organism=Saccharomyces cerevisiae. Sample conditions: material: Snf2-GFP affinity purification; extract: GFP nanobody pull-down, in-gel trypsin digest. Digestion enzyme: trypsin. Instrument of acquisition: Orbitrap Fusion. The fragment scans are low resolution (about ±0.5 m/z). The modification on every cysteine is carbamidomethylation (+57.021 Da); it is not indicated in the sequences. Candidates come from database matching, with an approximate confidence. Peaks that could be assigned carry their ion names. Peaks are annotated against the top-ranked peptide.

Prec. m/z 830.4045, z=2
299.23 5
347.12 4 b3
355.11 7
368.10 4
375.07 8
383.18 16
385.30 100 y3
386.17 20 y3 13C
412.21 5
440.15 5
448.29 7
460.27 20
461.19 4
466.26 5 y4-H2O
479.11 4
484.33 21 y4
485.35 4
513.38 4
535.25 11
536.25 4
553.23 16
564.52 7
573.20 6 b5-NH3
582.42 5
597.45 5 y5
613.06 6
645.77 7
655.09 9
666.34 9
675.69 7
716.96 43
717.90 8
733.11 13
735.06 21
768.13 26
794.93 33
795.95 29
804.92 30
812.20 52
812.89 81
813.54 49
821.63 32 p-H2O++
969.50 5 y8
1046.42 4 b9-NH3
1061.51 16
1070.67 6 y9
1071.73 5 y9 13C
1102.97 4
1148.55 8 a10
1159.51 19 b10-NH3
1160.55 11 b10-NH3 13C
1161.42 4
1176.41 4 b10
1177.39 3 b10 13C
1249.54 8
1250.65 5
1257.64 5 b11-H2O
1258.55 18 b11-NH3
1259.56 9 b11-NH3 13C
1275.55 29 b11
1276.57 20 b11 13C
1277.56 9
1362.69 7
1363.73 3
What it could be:
  QAM(+15.99)NETS(+27.99)EQLVPIR (confidence 85%)
Modifications: oxidation on M3 and formylation on S7
Formula: C68H114N20O26S
Mass error: +0.6 ppm
Share of listed intensity explained: 36%
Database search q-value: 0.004